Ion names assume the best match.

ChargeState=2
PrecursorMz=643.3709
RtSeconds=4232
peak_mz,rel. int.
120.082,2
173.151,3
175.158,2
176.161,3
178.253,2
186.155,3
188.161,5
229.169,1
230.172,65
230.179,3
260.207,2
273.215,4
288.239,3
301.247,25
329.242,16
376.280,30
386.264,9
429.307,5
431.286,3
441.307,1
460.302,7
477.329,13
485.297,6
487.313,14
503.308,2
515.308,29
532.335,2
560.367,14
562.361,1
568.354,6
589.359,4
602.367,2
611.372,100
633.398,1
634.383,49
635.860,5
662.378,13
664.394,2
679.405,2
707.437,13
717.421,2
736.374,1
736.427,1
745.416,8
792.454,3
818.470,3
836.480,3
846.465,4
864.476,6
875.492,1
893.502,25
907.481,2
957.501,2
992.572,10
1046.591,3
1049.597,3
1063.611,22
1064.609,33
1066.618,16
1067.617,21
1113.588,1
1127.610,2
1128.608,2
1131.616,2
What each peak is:
y1 +K(+229.16)	376.280
y2 +T	477.329
y6	957.501
b1 +(+229.16)-V	329.242
b2 +G	386.264
b3 +E	515.308
b4 +F	662.378
y2-NH3	460.302
y3-CH4SO	560.367
y4-CH4SO	707.437
y5-CH4SO	836.480
y6-CH4SO	893.502
b5-CH4SO	745.416
b6-CH4SO	846.465
a1	301.247
a3	487.313
a4	634.383
prec-CH4SO 2+	611.372
imm(F)	120.082
whole tag	230.172
Sequences that fit:
1. (+229.16)-VGEFM(+15.99)TK(+229.16) (prob. 99%)
Modifications: a TMT 6/10/11-plex tag on the N-terminus, oxidation on M5 and a TMT 6/10/11-plex tag on K7
Molecular formula: C52[13C]8H98N10[15N]2O16S
Calculated monoisotopic mass: 1284.7154 Da
Mass error: +9.2 ppm
Share of listed intensity explained: 68%
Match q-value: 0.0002
Protein match: IMP dehydrogenase (Dhaf_3214, B8G1I1)
Order not shown by the fragments: none

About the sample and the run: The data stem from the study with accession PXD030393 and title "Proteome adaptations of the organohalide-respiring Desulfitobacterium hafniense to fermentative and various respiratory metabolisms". Organism: Desulfitobacterium hafniense DCB-2. The sample: strain: DCB-2; material: cells; extract: OFF-Gel peptide fraction; fraction: 07. Proteins were digested with trypsin. MS2 spectra: HCD, acquired on Orbitrap Fusion Lumos.